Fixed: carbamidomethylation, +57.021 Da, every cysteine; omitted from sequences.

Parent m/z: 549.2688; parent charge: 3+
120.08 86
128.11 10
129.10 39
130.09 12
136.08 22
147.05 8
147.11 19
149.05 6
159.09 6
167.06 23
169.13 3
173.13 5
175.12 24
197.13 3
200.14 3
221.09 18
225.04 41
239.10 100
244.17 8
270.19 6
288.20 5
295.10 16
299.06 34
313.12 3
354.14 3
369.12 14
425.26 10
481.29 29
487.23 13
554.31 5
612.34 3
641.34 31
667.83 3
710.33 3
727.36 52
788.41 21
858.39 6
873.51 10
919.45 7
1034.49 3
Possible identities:
* RLPNMDMFSEHLR [very strong]
Modifications: none | Error: -1.2 ppm | Intensity explained: 41% | Bond coverage: 10 of 12 | Measured neutral mass: 1644.785 Da | Order not shown by the fragments: R1-L2, P3-N4
Peak labels:
120.08  immonium F
175.12  y1
270.19  b2
288.20  y2
354.14  int(SEH)
425.26  y3
481.29  b4
554.31  y4
612.34  b5
641.34  y5
710.33  b6-NH3
727.36  b6
788.41  y6
858.39  b7
919.45  y7

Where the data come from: Material from Arabidopsis thaliana was analysed. Conditions of this sample: strain: Col-0; material: roots; treatment: naphthyl acetic acid; dose: 5 µM; time: 3 days after treatment (17 days growth); medium: 0.3x Murashige and Skoog, 1% sucrose, liquid; extract: anti-GFP co-immunoprecipitation of crosslinked microsomes. Proteolysis was carried out with trypsin. The experiment used Q Exactive as its mass spectrometer.